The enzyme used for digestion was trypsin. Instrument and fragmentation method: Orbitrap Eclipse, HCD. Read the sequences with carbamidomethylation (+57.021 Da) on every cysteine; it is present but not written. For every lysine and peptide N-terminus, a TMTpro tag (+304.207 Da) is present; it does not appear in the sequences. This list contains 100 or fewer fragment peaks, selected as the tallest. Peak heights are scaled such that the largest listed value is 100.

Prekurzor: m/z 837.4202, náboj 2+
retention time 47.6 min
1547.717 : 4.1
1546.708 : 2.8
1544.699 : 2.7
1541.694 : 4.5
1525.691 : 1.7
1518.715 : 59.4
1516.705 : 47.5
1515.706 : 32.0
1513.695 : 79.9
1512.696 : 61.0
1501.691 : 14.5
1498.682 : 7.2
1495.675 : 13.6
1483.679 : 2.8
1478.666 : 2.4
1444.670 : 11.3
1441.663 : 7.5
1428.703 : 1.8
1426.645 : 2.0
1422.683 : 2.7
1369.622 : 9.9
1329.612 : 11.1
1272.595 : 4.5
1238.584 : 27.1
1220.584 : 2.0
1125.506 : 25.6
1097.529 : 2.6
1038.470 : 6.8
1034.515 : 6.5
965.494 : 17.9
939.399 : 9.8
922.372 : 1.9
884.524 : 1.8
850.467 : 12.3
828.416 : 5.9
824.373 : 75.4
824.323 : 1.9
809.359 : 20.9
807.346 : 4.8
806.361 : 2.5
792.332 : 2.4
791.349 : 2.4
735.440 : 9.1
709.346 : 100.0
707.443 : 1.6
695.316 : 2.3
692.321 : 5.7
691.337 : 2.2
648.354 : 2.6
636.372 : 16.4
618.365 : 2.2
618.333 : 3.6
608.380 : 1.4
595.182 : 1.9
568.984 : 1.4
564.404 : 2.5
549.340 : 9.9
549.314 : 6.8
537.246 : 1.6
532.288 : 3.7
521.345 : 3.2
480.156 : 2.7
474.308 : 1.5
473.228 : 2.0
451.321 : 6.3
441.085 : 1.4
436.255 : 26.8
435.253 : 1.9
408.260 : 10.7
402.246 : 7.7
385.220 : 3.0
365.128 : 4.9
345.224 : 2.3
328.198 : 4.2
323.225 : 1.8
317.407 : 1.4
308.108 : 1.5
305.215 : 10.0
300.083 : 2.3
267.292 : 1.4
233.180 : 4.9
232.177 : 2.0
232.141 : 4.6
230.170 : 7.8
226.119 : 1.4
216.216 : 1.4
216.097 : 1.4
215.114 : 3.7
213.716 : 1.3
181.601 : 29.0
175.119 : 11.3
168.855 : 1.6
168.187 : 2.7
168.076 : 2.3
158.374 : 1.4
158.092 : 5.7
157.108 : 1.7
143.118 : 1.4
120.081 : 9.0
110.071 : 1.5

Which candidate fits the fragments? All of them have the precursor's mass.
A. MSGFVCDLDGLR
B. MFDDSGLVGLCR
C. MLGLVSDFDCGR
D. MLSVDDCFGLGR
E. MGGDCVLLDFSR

MLSVDDCFGLGR (D).

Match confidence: 0.99
What each peak is:
120.081 → imm. F
157.108 → y1-H2O
158.092 → y1-NH3
175.119 → y1
215.114 → y2-NH3
232.141 → y2
305.215 → tag ion
308.108 → CF internal
328.198 → y3-NH3
345.224 → y3
365.128 → CFG internal
385.220 → y4-NH3
402.246 → y4
408.260 → a1
436.255 → b1
480.156 → DCFG internal
521.345 → a2
532.288 → y5-NH3
549.314 → y5
549.340 → b2
608.380 → a3
618.365 → b3-H2O
636.372 → b3
692.321 → y6-NH3
707.443 → a4
709.346 → y6
735.440 → b4
806.361 → y7-H2O
807.346 → y7-NH3
824.373 → y7
828.416 → parent-H2O^2
850.467 → b5
922.372 → y8-NH3
939.399 → y8
965.494 → b6
1038.470 → y9
1220.584 → y11-H2O
1238.584 → y11
1272.595 → b8
1329.612 → b9